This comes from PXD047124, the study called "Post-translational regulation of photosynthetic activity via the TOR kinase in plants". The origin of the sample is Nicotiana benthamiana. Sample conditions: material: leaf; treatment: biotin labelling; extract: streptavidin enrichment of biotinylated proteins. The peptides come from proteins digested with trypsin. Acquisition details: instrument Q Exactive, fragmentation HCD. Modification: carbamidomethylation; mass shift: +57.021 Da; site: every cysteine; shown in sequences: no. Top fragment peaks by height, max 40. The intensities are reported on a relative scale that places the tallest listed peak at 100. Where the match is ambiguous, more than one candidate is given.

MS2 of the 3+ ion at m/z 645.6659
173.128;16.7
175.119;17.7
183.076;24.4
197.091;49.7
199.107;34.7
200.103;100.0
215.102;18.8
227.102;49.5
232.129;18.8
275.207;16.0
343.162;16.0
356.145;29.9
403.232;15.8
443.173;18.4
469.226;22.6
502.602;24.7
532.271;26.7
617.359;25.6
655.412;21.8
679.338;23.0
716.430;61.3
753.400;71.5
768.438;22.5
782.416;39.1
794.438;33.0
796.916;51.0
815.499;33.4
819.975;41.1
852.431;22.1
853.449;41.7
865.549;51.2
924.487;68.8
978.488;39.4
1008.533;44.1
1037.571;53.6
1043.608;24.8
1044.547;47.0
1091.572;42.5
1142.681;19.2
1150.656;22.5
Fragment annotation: 403.232 y3 +QQK; 532.271 y4 +E; 782.416 y6 +HL; 853.449 y7 +A; 924.487 y8 +A; 1037.571 y9 +L; 1150.656 y10 +I; 753.400 y13²⁺ +PEE; 796.916 y14²⁺ +S; 215.102 b2 +(ac)-TA; 343.162 b3 +Q; 852.431 y15-NH3²⁺; 197.091 b2-H2O; 356.145 int. PEE; 443.173 int. SPEE; 469.226 int. PEEI
Putative IDs:
- (ac)-TAQSPEEILAAHLEQQK	0.99
Chemical formula: C83H135N23O30
Precursor mass error: +0.7 ppm
Matched intensity: 41%
Cleavages seen: 10 of 16
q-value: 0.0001
Further peaks fit a co-eluting peptide: VPTPNVSVVDLVVNVEKK [z=3] - 275.207 y2; 617.359 y5; 716.430 y6; 794.438 b8; 815.499 y7; 1008.533 b10; 1043.608 y9; 1142.681 y10